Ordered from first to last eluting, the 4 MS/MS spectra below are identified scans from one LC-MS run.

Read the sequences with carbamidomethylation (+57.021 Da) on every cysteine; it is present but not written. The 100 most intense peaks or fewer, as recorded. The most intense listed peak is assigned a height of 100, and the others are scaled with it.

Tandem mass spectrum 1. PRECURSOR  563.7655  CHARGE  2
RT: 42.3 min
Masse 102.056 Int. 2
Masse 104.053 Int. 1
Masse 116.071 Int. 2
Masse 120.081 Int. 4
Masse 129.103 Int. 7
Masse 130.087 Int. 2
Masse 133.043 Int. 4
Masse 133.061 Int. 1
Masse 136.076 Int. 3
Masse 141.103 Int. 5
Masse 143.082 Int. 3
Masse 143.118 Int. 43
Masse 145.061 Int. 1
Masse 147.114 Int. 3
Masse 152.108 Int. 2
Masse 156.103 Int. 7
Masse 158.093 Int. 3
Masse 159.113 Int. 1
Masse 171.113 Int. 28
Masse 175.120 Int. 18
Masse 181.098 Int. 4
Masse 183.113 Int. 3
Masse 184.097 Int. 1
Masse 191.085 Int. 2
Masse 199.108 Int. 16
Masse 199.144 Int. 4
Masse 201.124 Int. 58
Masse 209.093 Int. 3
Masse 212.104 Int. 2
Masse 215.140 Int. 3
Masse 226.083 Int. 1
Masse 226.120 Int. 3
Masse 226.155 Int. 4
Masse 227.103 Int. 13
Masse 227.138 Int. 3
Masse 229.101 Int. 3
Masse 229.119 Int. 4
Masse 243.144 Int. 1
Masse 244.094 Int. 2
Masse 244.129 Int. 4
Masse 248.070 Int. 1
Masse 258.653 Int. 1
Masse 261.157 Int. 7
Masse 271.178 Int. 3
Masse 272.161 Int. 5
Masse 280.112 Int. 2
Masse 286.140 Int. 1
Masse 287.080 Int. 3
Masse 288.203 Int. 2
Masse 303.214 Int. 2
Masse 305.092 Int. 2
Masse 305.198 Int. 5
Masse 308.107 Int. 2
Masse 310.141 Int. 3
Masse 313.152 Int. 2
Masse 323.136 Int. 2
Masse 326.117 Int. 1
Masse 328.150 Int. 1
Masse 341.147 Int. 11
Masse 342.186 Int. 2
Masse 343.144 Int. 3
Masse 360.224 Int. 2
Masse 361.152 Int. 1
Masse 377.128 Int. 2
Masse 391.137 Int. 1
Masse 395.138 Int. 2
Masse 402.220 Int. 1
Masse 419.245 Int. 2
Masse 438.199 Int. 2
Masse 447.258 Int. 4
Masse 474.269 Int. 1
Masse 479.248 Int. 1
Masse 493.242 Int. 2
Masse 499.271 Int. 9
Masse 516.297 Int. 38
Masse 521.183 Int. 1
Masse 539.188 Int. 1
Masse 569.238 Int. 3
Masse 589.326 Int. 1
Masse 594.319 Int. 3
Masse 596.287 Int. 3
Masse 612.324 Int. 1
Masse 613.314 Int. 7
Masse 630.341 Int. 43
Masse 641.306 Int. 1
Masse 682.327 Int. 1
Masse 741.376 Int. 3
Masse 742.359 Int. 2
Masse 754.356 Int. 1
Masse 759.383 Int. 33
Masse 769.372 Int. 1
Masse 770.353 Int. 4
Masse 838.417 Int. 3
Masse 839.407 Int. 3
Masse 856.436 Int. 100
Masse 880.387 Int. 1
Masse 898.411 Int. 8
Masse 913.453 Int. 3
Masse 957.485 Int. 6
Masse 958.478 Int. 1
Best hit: DIGSCFSVNK (0.99)
Mods: only the fixed ones | Mass error: +3.5 ppm | Bonds covered: 7 of 9
Labelled peaks: [(147.114, "y1"), (261.157, "y2"), (360.224, "y3"), (447.258, "y4"), (754.356, "y6"), (898.411, "y8"), (229.119, "b2"), (286.140, "b3"), (129.103, "y1-H2O"), (130.087, "y1-NH3"), (243.144, "y2-H2O"), (244.129, "y2-NH3"), (201.124, "a2"), (120.081, "immonium F"), (133.043, "immonium C(cam)")]

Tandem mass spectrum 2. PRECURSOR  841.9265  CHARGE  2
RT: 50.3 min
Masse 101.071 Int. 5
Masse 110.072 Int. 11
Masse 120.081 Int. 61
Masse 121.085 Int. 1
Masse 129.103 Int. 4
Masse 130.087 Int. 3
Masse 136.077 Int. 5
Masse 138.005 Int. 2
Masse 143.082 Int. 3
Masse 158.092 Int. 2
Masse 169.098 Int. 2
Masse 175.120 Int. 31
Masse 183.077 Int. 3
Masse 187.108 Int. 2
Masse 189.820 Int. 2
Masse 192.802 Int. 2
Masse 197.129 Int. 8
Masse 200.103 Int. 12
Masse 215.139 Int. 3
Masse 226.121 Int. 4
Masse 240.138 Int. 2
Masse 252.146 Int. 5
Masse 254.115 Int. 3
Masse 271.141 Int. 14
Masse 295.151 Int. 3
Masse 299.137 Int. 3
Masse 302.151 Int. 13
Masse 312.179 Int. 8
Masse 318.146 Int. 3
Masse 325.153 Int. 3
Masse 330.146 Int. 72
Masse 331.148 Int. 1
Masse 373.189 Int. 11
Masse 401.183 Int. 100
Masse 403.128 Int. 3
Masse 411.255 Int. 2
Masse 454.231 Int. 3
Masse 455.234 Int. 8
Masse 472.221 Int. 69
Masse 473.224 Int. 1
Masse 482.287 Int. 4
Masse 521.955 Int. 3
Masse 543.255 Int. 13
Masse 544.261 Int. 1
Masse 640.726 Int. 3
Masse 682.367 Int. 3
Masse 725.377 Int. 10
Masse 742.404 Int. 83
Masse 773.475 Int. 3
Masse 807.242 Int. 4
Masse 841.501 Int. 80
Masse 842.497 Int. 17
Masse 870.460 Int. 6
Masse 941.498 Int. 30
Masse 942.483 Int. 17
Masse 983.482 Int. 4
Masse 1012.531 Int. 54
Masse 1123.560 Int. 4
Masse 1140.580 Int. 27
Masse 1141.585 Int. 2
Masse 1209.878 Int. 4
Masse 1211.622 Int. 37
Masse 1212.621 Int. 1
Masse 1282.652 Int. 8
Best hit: (pyro)-QAFAAAQAAQPYGIHR (0.99)
Mods: cyclisation to pyroglutamate on the N-terminus | Mass error: +3.5 ppm | Bonds covered: 12 of 15
Labelled peaks: [(175.120, "y1"), (312.179, "y2"), (482.287, "y4"), (742.404, "y6"), (870.460, "y7"), (941.498, "y8"), (1012.531, "y9"), (1140.580, "y10"), (1211.622, "y11"), (1282.652, "y12"), (183.077, "b2"), (330.146, "b3"), (401.183, "b4"), (472.221, "b5"), (543.255, "b6"), (158.092, "y1-NH3"), (295.151, "y2-NH3"), (725.377, "y6-NH3"), (1123.560, "y10-NH3"), (302.151, "a3"), (373.189, "a4"), (143.082, "AA internal"), (200.103, "AQ internal"), (226.121, "QP internal"), (271.141, "AAQ internal"), (318.146, "PYG internal"), (101.071, "immonium Q"), (110.072, "immonium H"), (120.081, "immonium F"), (136.077, "immonium Y"), (121.085, "immonium F M+1"), (331.148, "b3 M+1"), (473.224, "b5 M+1"), (544.261, "b6 M+1"), (1141.585, "y10 M+1"), (1212.621, "y11 M+1")]

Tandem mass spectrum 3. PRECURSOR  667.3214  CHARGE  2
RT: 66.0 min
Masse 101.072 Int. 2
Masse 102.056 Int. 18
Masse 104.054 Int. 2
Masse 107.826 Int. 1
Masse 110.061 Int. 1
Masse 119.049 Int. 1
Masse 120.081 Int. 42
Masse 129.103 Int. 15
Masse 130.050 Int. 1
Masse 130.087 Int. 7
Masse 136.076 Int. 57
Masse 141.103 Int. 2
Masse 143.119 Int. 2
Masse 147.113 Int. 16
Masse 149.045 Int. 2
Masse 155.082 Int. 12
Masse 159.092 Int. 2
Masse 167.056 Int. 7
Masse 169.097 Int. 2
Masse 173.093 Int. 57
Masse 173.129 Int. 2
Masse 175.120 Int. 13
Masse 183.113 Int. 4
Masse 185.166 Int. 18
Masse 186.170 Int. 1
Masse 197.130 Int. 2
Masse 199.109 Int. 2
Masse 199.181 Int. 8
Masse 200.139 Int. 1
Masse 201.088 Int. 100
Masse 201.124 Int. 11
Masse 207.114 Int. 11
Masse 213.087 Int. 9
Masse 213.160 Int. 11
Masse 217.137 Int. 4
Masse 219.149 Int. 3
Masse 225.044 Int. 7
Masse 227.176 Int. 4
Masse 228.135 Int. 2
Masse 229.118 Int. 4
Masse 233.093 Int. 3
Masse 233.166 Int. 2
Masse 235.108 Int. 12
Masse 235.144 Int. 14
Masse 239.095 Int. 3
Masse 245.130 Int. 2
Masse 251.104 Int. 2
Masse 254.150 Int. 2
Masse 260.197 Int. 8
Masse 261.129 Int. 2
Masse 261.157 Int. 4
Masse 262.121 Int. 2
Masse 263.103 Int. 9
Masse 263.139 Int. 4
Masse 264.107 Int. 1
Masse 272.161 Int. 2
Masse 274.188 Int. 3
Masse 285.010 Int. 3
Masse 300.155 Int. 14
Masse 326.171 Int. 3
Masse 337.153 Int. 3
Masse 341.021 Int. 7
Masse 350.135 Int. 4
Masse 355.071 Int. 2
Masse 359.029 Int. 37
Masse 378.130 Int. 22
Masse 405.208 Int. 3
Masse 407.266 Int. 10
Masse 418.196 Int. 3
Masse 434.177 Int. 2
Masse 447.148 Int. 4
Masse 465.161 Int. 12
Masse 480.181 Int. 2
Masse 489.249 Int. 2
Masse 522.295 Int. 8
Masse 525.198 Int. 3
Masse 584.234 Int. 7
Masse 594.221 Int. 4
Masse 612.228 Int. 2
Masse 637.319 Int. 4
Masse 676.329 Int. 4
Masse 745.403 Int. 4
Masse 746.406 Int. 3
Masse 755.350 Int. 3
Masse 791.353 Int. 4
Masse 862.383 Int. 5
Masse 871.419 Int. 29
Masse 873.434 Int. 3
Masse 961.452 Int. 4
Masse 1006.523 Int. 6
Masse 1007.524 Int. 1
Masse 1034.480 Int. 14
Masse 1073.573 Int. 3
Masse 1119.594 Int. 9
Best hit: AEVYSFDDFLK (0.99)
Mods: none | Mass error: +3.3 ppm | Bonds covered: 8 of 10
Labelled peaks: [(147.113, "y1"), (260.197, "y2"), (407.266, "y3"), (522.295, "y4"), (637.319, "y5"), (871.419, "y7"), (1034.480, "y8"), (201.088, "b2"), (300.155, "b3"), (129.103, "y1-H2O"), (130.087, "y1-NH3"), (173.093, "a2"), (272.161, "a3"), (201.124, "EV-CO internal"), (207.114, "SF-CO internal"), (229.118, "EV internal"), (233.093, "YS-H2O internal"), (233.166, "FL-CO internal"), (235.108, "SF internal"), (235.144, "VY-CO internal"), (251.104, "YS internal"), (261.157, "FL internal"), (263.103, "FD internal"), (263.139, "VY internal"), (350.135, "SFD internal"), (378.130, "FDD internal"), (465.161, "SFDD internal"), (525.198, "FDDF internal"), (102.056, "immonium E"), (120.081, "immonium F"), (136.076, "immonium Y"), (264.107, "FD internal M+1")]

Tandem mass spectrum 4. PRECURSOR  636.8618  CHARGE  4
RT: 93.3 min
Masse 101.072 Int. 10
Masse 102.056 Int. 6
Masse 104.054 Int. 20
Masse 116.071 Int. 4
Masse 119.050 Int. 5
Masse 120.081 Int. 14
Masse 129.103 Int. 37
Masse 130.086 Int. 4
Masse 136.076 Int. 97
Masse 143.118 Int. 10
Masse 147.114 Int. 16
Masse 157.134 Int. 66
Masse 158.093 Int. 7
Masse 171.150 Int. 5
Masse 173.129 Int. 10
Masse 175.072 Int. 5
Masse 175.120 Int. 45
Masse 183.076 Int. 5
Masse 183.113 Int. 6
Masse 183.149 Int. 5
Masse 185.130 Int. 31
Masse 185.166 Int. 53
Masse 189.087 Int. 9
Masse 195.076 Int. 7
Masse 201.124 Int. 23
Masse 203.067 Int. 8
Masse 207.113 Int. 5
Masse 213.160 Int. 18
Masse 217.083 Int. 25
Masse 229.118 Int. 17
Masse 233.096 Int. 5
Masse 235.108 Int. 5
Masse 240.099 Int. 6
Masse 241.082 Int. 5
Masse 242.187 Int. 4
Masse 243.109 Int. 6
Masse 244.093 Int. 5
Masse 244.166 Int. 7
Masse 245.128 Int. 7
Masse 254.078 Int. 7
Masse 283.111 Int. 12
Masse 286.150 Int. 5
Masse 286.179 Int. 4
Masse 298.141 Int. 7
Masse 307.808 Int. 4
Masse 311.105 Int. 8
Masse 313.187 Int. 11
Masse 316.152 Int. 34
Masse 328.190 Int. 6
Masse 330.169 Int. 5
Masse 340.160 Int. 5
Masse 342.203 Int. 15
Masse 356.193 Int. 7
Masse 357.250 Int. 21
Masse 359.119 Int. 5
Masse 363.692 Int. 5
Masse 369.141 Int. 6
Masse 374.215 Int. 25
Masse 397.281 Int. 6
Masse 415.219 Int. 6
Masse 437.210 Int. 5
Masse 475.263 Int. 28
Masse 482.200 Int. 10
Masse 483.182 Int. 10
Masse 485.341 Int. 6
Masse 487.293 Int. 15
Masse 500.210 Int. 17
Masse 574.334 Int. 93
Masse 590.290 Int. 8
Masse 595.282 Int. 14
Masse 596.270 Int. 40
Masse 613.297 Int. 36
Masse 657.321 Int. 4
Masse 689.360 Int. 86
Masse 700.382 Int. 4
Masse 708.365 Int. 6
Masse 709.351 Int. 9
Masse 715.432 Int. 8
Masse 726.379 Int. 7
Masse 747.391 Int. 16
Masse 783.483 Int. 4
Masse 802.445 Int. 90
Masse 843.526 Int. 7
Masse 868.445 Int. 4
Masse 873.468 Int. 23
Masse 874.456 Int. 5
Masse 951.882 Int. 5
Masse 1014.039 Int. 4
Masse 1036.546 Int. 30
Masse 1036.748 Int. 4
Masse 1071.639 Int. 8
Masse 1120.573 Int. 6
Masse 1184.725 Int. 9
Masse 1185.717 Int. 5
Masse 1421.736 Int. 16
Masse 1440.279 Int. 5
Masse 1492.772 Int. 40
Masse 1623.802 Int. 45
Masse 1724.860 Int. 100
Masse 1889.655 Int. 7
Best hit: VIDSSSMLSEVVLLDLKTEKPLK (0.90)
Mods: none | Mass error: +1.9 ppm | Bonds covered: 10 of 22
Labelled peaks: [(147.114, "y1"), (357.250, "y3"), (485.341, "y4"), (715.432, "y6"), (843.526, "y7"), (1071.639, "y9"), (1184.725, "y10"), (213.160, "b2"), (328.190, "b3"), (415.219, "b4"), (129.103, "y1-H2O"), (130.086, "y1-NH3"), (242.187, "y2-H2O"), (185.166, "a2"), (102.056, "immonium E"), (104.054, "immonium M")]

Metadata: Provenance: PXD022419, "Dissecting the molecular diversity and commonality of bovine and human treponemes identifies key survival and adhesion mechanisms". Conditions of this sample: organism: Treponema sp. T19; material: cell pellet. The peptides result from digestion with trypsin. The experiment used Q Exactive as its mass spectrometer.